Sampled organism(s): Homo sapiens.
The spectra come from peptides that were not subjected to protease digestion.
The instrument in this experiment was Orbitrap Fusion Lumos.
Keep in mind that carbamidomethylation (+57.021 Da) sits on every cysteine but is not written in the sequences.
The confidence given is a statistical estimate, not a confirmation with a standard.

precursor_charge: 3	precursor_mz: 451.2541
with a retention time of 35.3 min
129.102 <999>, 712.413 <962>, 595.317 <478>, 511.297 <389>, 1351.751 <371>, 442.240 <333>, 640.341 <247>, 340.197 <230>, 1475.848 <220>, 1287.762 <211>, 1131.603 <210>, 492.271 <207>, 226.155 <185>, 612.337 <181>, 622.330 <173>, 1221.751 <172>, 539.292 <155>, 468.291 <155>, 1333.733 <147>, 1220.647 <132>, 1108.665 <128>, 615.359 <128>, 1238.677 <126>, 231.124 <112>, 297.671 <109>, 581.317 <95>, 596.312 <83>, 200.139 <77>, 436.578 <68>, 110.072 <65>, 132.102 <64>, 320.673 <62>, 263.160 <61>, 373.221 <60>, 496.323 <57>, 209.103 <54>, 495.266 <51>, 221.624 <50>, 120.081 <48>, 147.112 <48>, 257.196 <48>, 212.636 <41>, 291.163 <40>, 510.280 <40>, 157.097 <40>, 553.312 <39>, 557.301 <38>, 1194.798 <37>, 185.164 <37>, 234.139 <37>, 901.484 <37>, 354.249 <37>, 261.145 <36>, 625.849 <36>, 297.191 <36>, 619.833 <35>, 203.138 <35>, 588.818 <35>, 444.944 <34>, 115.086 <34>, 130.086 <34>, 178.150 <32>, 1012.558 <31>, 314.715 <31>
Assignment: SPRTPTPFKHAL, 99%
PTMs: none | Calculated mass: 1350.7408 Da | Mass error: -0.3 ppm | Intensity explained: 48% | Protein match: Transcriptional activator Myb (MYB, P10242) | Protein positions: 463-474 | Taxon: Homo sapiens | Order not shown by the fragments: S1-T4
Fragment ions:
| m/z | ion |
|---|---|
| 110.072 | H immonium |
| 120.081 | F immonium |
| 132.102 | y1 |
| 157.097 | a2 |
| 203.138 | y2 |
| 221.624 | b4++ |
| 261.145 | b5-H2O++ |
| 320.673 | b6++ |
| 340.197 | y3 |
| 373.221 | PFK internal |
| 442.240 | b4 |
| 468.291 | y4 |
| 510.280 | PFKH internal |
| 511.297 | a5 |
| 539.292 | b5 |
| 553.312 | PRTPT internal |
| 581.317 | PFKHA internal |
| 615.359 | y5 |
| 622.330 | b6-H2O |
| 640.341 | b6 |
| 712.413 | y6 |
| 1012.558 | b9 |
| 1131.603 | b10-H2O |
| 1220.647 | b11 |
| 1351.751 | parent |